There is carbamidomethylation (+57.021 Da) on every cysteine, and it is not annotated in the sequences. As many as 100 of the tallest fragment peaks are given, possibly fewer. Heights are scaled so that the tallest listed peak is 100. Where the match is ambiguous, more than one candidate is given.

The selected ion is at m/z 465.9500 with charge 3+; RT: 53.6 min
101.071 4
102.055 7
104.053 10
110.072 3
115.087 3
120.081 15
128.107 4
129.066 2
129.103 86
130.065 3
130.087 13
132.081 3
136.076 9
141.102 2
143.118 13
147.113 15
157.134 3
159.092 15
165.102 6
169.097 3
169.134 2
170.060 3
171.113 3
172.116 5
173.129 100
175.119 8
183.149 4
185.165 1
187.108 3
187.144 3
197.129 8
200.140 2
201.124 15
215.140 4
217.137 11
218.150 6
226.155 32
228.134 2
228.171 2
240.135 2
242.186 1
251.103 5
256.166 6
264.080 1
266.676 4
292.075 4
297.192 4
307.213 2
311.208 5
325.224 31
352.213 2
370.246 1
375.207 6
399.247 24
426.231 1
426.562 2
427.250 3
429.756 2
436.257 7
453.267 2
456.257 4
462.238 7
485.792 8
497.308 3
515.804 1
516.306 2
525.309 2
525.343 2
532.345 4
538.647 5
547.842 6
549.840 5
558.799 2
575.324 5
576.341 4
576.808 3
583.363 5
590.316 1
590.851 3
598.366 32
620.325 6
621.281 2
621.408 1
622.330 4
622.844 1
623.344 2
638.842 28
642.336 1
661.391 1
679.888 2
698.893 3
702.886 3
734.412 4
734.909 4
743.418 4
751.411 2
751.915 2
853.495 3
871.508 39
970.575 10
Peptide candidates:
* SLPKVPAKLSPMK: 0.99
PTMs: none | Molecular formula: C64H114N16O16S | Cleavages seen: 9 of 12 | Organism: Homo sapiens | Order not fixed by the main ion series: S1-L2, P6-A7, P11-M12
Ion assignments: 104.053 -> imm(M), 129.103 -> y1-H2O, 130.087 -> y1-NH3, 147.113 -> y1, 173.129 -> a2, 201.124 -> b2, 297.192 -> internal PAK, 325.224 -> internal PKV, 352.213 -> y6 2+, 375.207 -> y3, 399.247 -> y11 3+, 427.250 -> y8-H2O 2+, 436.257 -> y8 2+, 462.238 -> y4, 485.792 -> y9 2+, 497.308 -> internal PAKLS, 525.343 -> b5, 549.840 -> y10 2+, 575.324 -> y5, 598.366 -> y11 2+, 621.408 -> internal PKVPAK, 853.495 -> y8-H2O, 871.508 -> y8, 970.575 -> y9

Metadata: Biological source: Homo sapiens. Sample details: strain: K562; material: cytoplasmic fraction; extract: total protein; method: nanoLC-MS/MS Q Exactive Plus, data-dependent; fraction: unfractionated. The digesting enzyme was trypsin. Ions fragmented via HCD.